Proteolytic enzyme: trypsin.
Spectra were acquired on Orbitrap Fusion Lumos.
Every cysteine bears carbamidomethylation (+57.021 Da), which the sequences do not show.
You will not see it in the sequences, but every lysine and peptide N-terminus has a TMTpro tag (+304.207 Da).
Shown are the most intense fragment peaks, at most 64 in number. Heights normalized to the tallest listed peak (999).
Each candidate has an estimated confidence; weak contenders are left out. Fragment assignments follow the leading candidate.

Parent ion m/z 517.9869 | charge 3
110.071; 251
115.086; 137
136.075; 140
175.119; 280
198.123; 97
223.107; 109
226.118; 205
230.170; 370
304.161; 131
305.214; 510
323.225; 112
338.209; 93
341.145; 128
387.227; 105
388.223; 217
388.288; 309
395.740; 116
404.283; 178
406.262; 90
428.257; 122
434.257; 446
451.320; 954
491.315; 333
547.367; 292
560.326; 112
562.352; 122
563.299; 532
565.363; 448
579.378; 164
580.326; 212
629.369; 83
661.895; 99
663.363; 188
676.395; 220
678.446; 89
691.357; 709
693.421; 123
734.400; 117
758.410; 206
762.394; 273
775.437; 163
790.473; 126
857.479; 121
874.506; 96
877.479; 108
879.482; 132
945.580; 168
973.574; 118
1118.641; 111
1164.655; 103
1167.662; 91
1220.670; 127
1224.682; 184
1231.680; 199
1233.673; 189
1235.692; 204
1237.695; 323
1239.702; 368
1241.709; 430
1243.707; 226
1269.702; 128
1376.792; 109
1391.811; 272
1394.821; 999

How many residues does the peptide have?
The peptide is 8 residues long.

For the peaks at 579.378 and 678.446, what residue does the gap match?
That is a gap of 99.068, so it matches valine (V) (residue mass 99.068).

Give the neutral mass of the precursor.
It comes to 1550.939 Da, via (m/z − 1.00728) × 3.

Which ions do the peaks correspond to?
451.32: y1, 579.38: y2, 678.45: y3, 775.44: b4, 388.22: b4^2, 874.51: b5, 973.57: b6, 562.35: y2-NH3, 629.37: b3-NH3, 758.41: b4-NH3, 857.48: b5-NH3, 945.58: a6, 305.21: whole tag

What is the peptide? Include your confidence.
RQGEVVQK
Posterior probability: 0.99
Probably co-isolated: EEQAPQNK (3+), giving 563.30: b2, 565.36: y2, 691.36: b3, 693.42: y3, 762.39: b4, 790.47: y4